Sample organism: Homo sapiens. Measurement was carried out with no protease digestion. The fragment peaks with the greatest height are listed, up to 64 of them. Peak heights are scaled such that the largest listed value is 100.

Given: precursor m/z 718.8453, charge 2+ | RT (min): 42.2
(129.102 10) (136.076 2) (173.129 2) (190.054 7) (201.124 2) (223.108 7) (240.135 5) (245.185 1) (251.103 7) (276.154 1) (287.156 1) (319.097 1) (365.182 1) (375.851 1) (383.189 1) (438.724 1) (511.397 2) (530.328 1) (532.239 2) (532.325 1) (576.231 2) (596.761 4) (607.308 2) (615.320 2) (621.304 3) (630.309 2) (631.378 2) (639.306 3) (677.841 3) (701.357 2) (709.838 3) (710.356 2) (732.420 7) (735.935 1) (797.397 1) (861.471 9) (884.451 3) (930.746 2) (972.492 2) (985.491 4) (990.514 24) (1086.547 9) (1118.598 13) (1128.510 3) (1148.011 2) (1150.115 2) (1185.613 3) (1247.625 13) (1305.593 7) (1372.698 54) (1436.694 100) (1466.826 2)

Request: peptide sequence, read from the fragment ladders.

For precursor m/z 718.8453 and charge 2+: neutral mass 1435.676 Da.

y fragments, read from the C-terminus, starting with one water and one proton (19.018):
y2 245.185: +226.167 = tentatively L/I + L/I
y4 530.328: +285.143 = perhaps E + R, or V + W (order unknown)
y5 631.378: +101.050 = T
y6 732.420: +101.042 = T
y7 861.471: +129.051 = E
y8 990.514: +129.043 = E
y9 1118.598: +128.084 = K
y10 1247.625: +129.027 = E
Delta mass, final y ion to intact peptide (MH+): 189.06 = M(+15.99) with the terminal +42.01

b series (read from the N-terminus; start 1.007, a proton):
b1 190.054: +189.047 = M(+15.99) with the terminal +42.01
b2 319.097: +129.043 = E
b4 576.231: +257.134 = perhaps A + W, or E + K, or R + T (order unknown)
b ion 1305.593: +729.362 = residues not identified by this step
The last b ion falls 113.08 short of MH+ minus water, which corresponds to L/I

From b 1305.593, y 245.185 and the neutral mass: 113.09 = L/I

Putting the steps together: [Acetyl]-M[Oxidation]EKEETT[gap 285.143]LL. This is not a full sequence. Mass does not tell L from I, so L stands for either.

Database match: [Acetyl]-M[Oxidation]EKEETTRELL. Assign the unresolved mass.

285.143 = RE (calculated 285.144)
Whole peptide: calculated 1435.686 Da, measured 1435.676.

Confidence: very high
Assigned peaks: 190.054 -> b1, 245.185 -> y2, 319.097 -> b2, 383.189 -> b3-CH4SO, 530.328 -> y4, 532.239 -> b8^2, 576.231 -> b4, 596.761 -> b9^2, 615.320 -> y10-H2O^2, 631.378 -> y5, 709.838 -> precursor-H2O^2, 732.420 -> y6, 861.471 -> y7, 972.492 -> y8-H2O, 990.514 -> y8, 1118.598 -> y9, 1128.510 -> b9-CH4SO, 1247.625 -> y10, 1305.593 -> b10, 1436.694 -> precursor